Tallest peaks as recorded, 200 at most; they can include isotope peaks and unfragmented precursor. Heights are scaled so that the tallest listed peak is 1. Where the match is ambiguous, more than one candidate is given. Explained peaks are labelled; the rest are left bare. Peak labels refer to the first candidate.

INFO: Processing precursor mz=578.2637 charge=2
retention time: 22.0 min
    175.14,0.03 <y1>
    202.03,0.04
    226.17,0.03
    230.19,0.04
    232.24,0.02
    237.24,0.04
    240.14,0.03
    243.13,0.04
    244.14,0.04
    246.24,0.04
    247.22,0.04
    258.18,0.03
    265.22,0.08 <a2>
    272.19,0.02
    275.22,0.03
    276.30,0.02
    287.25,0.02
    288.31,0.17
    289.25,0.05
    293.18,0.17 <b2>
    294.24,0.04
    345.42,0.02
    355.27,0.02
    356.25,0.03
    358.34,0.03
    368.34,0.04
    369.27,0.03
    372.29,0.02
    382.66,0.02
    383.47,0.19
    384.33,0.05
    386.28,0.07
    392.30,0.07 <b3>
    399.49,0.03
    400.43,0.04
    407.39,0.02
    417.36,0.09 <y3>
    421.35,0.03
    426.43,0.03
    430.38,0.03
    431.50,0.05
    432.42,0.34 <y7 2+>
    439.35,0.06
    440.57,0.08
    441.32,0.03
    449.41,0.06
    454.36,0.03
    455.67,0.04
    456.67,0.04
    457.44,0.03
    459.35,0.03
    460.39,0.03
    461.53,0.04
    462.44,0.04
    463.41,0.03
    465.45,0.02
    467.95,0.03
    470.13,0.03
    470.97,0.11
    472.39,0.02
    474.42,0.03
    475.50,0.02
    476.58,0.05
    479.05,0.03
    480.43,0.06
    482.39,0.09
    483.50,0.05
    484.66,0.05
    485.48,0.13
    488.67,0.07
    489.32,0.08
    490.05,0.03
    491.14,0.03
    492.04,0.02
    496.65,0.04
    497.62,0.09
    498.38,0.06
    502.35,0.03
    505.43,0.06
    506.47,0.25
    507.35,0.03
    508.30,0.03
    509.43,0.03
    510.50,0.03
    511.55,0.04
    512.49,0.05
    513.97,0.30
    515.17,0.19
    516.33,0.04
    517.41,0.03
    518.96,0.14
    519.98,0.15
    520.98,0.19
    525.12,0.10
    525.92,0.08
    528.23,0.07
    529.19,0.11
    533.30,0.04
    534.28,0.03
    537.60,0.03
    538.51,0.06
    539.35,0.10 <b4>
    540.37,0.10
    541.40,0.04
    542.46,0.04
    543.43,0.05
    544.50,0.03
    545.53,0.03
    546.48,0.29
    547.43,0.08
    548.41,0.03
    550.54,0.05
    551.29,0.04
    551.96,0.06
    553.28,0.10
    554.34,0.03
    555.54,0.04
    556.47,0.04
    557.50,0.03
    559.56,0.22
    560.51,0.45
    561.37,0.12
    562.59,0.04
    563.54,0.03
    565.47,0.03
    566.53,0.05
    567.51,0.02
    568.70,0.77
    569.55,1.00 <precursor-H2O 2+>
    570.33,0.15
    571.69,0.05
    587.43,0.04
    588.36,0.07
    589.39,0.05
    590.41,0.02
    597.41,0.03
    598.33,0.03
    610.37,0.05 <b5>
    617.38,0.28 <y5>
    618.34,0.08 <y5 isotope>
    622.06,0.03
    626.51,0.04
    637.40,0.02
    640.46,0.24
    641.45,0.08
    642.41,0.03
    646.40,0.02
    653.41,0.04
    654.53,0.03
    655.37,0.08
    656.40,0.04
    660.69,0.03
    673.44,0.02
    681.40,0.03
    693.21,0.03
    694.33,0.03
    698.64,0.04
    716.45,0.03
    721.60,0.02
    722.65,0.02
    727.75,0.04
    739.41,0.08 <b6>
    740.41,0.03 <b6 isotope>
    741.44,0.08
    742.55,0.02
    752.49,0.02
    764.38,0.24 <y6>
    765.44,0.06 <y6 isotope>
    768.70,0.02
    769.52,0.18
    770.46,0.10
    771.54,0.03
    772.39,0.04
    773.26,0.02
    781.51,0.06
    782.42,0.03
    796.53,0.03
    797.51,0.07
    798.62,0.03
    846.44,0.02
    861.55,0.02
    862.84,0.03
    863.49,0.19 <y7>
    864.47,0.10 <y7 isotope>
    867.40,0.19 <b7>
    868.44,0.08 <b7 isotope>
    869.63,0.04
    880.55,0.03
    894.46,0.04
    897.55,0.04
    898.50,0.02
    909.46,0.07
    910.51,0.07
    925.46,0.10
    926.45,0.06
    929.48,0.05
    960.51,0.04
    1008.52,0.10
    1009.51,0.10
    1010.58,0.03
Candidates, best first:
  YEVM(+15.99)AEQNR: 99%
Cleavages seen: 7 of 8 | Organism: Homo sapiens | Neutral mass: 1154.513 Da | Specificity: one end was not made by the enzyme | Order not fixed by the main ion series: Y1-E2

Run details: This one is from Homo sapiens. Calu-3 lung epithelial cells were grown submerged (non-polarized) or at air-liquid interface (polarized) and profiled by label-free proteomics. The study asks which pathways differ between the two culture conditions and how polarization affects SARS-CoV-2 susceptibility. The sample: strain: Calu-3; material: lung epithelial cells. Proteins were subjected to digestion with trypsin. Spectra from LTQ Orbitrap Velos, fragmentation method CID. Fragment m/z values are accurate only to about 0.5.